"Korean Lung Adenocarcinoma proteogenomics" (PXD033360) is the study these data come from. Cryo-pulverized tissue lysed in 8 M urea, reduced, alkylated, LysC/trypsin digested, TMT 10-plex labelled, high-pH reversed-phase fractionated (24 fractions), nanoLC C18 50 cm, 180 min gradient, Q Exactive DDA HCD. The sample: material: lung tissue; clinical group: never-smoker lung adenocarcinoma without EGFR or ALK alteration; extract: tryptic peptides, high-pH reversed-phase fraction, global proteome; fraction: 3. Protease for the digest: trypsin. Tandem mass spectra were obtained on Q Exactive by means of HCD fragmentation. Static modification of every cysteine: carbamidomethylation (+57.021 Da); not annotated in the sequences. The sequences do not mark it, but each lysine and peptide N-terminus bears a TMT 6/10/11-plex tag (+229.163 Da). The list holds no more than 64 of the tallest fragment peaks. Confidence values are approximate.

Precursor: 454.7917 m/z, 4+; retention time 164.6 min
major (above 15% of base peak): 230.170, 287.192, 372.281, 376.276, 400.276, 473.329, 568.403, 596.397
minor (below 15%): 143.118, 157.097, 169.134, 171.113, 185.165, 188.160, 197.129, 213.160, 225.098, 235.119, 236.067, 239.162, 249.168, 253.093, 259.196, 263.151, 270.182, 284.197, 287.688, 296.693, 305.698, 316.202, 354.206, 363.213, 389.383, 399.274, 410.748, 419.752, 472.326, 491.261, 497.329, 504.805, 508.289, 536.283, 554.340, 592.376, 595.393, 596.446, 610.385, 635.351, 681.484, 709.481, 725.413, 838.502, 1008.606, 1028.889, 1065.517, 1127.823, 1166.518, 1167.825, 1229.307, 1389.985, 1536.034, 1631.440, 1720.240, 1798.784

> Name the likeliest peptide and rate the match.
GIPVLVGLLDHPK
Conf.: firm

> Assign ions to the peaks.
143.118: internal-GL-CO | 157.097: internal-VG | 169.134: internal-PV-CO | 171.113: internal-GL | 185.165: internal-VL-CO | 197.129: internal-PV | 213.160: internal-VL | 225.098: internal-DH-CO | 230.170: whole tag | 235.119: internal-HP | 253.093: internal-DH | 259.196: a1 | 270.182: internal-LVG | 284.197: internal-GLL | 287.192: b1 | 305.698: y3^2 | 354.206: y4-H2O^2 | 363.213: y4^2 | 372.281: a2 | 376.276: y1 | 400.276: b2 | 410.748: y5-H2O^2 | 419.752: y5^2 | 473.329: y2 | 497.329: b3 | 504.805: y7^2 | 554.340: y8^2 | 568.403: a4 | 592.376: y3-H2O | 596.397: b4 | 610.385: y3 | 681.484: a5 | 709.481: b5 | 725.413: y4 | 838.502: y5 | 1008.606: y7

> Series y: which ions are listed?
y1, y2, y3, y4, y5, y7 and y8.

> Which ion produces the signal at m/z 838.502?
m/z 838.502 corresponds to y5, i.e. the last 5 residues (LDHPK), charge 1+.